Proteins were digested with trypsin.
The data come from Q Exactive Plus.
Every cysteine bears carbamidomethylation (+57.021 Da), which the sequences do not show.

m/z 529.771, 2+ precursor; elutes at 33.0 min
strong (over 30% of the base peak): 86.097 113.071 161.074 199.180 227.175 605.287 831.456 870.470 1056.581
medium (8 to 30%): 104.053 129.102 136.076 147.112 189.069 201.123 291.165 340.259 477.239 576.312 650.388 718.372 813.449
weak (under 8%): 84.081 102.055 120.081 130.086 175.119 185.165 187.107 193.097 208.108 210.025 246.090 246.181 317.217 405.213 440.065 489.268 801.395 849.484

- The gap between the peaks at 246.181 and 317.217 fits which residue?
  The peaks are 71.036 apart, matching alanine (A) with residue mass 71.037.

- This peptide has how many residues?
  It contains 10 residues.

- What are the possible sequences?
  GMGYSFVAVK
Certainty: 0.99
Alternatives: n/a

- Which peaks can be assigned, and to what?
  147.112 y(1) | 246.181 y(2) | 317.217 y(3) | 650.388 y(6) | 813.449 y(7) | 870.470 y(8) | 189.069 b(2) | 246.090 b(3) | 129.102 y(1)-H2O | 130.086 y(1)-NH3 | 161.074 a(2) | 405.213 internal-SFVA | 84.081 immonium K-NH3 | 104.053 immonium M | 120.081 immonium F | 136.076 immonium Y

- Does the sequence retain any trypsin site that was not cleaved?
  No, none.

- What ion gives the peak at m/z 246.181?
  That's y(2) at m/z 246.181, in other words the last 2 residues (VK), charge 1+.

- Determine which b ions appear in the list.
  b2 and b3.

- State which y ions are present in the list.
  y1, y2, y3, y6, y7 and y8.